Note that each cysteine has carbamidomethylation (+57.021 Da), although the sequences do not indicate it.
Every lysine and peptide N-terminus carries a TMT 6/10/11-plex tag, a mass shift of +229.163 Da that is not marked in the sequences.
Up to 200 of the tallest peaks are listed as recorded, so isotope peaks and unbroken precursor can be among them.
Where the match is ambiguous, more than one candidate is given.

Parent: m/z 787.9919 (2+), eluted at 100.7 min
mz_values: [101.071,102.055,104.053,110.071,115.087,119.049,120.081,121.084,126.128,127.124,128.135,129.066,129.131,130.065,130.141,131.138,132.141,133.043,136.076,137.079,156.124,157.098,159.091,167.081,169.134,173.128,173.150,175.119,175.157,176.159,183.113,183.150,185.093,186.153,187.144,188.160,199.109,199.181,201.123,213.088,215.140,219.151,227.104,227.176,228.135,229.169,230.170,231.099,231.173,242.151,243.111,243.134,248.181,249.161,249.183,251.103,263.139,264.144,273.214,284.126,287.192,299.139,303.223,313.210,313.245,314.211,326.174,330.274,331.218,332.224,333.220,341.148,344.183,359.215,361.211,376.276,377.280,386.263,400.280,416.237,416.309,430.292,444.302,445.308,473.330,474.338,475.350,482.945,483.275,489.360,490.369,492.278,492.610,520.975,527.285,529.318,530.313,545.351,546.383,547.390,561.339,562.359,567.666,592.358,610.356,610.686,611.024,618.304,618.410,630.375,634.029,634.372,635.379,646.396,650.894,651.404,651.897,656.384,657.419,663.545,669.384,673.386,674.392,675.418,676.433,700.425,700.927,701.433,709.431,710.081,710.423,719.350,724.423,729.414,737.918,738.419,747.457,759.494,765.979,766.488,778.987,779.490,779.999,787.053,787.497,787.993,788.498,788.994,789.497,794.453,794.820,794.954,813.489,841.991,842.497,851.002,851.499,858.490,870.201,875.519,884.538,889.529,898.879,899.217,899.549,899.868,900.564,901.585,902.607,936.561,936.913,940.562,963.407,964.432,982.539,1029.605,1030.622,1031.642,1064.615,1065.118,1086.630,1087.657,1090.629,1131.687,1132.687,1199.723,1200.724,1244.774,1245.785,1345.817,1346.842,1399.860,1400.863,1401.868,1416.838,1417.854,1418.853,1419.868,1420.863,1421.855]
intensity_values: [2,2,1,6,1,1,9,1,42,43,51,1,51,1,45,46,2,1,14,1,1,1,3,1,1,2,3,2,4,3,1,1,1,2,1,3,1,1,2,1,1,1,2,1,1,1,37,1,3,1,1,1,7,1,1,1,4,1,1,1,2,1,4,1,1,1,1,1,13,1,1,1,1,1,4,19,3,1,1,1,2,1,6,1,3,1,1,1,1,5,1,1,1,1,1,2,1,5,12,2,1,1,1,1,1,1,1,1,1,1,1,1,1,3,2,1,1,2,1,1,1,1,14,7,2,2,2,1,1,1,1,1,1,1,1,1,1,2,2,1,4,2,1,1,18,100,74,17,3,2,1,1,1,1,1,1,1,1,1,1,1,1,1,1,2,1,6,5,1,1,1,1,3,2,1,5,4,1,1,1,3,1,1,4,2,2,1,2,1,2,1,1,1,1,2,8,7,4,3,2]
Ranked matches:
  TLTEILEGLK [very high, 99%]
Modified residues: only the fixed ones; Error: -0.3 ppm; Explained intensity: 72%
Marked peaks:
102.055	immonium E
126.128	tag reporter
127.124	tag reporter
128.135	tag reporter
129.131	tag reporter
130.141	tag reporter
131.138	tag reporter
132.141	tag reporter M+1
230.170	tag ion
231.173	tag ion M+1
303.223	a1
331.218	b1
332.224	b1 M+1
344.183	internal LTE
376.276	y1
377.280	y1 M+1
416.309	a2
444.302	b2
445.308	b2 M+1
489.360	y2
545.351	b3
546.383	y3
547.390	y3 M+1
646.396	a4
656.384	b4-H2O
657.419	y4-H2O
674.392	b4
675.418	y4
778.987	precursor-H2O^2
779.490	precursor-H2O^2 M+1
787.993	precursor^2
788.498	precursor^2 M+1
788.994	precursor^2 M+2
789.497	precursor^2 M+3
900.564	b6
901.585	y6
1029.605	b7
1086.630	b8
1131.687	y8
1132.687	y8 M+1
1199.723	b9
1200.724	b9 M+1
1244.774	y9
1245.785	y9 M+1

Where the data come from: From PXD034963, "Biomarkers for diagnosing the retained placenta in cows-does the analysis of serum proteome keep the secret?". organism=Bos taurus. The sample: material: serum; time: 12-24 h after calving; mixed groups: retained placenta and physiologic puerperium samples plus pooled internal standard. The protease here was trypsin. The instrument was Q Exactive.